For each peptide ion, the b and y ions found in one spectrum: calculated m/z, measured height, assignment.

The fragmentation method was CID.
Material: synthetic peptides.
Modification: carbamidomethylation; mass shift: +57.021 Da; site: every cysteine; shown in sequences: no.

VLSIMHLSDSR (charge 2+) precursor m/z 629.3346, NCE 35
213.160 42 "b2"
262.151 729 "y2"
289.151 2 "y5(2+)"
300.192 56 "b3"
341.191 6 "b6(2+)"
357.680 63 "y6(2+)"
377.178 37 "y3"
413.276 72 "b4"
423.200 62 "y7(2+)"
441.249 11 "b8(2+)"
464.210 189 "y4"
479.742 80 "y8(2+)"
523.258 520 "y9(2+)"
542.279 6 "b10(2+)"
544.316 43 "b5"
577.294 225 "y5"
579.800 181 "y10(2+)"
681.375 113 "b6"
714.353 559 "y6"
794.459 178 "b7"
845.393 498 "y7"
881.491 43 "b8"
958.477 85 "y8"
996.518 999 "b9"
1045.510 280 "y9"
1083.550 20 "b10"
1158.594 5 "y10"

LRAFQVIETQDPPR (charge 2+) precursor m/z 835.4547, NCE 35
270.192 2 "b2"
272.172 5 "y2"
341.230 2 "b3"
369.224 512 "y3"
414.758 1 "b7(2+)"
421.704 1 "y7(2+)"
478.246 1 "y8(2+)"
479.279 1 "b8(2+)"
484.251 2 "y4"
488.298 2 "b4"
593.833 4 "b10(2+)"
612.310 1 "y5"
616.357 3 "b5"
651.346 1 "b11(2+)"
665.344 3 "y11(2+)"
699.872 2 "b12(2+)"
713.358 27 "y6"
715.425 6 "b6"
748.399 2 "b13(2+)"
778.913 9 "y13(2+)"
828.509 4 "b7"
842.400 1 "y7"
955.484 6 "y8"
957.552 31 "b8"
1054.553 3 "y9"
1058.599 2 "b9"
1182.611 2 "y10"
1186.658 4 "b10"
1301.685 999 "b11"
1329.680 3 "y11"
1398.738 1 "b12"
1400.717 8 "y12"
1495.790 1 "b13"

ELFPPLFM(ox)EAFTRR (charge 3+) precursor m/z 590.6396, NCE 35
175.119 1 "y1"
243.134 29 "b2"
290.172 2 "y4(2+)"
325.690 4 "y5(2+)"
331.220 2 "y2"
390.202 24 "b3"
390.212 24 "y6(2+)"
432.268 1 "y3"
463.729 6 "y7(2+)"
487.255 2 "b4"
537.263 76 "y8(2+)"
584.308 1 "b5"
642.332 280 "y10(2+)"
650.373 1 "y5"
690.858 999 "y11(2+)"
697.392 1 "b6"
764.392 258 "y12(2+)"
779.416 1 "y6"
798.400 1 "b13(2+)"
820.935 5 "y13(2+)"
844.460 1 "b7"
926.451 1 "y7"
991.496 1 "b8"

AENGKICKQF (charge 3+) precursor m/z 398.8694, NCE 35
166.086 7 "y1"
201.087 116 "b2"
250.627 1 "b5(2+)"
291.639 1 "y4(2+)"
294.145 3 "y2"
307.169 3 "b6(2+)"
315.130 6 "b3"
348.181 6 "y5(2+)"
372.151 1 "b4"
387.184 48 "b7(2+)"
412.228 4 "y6(2+)"
422.240 3 "y3"
440.739 49 "y7(2+)"
451.232 1 "b8(2+)"
497.761 999 "y8(2+)"
500.246 2 "b5"
515.261 10 "b9(2+)"
562.282 51 "y9(2+)"
582.270 4 "y4"
613.330 1 "b6"
695.354 4 "y5"
823.449 1 "y6"
880.471 1 "y7"
901.456 1 "b8"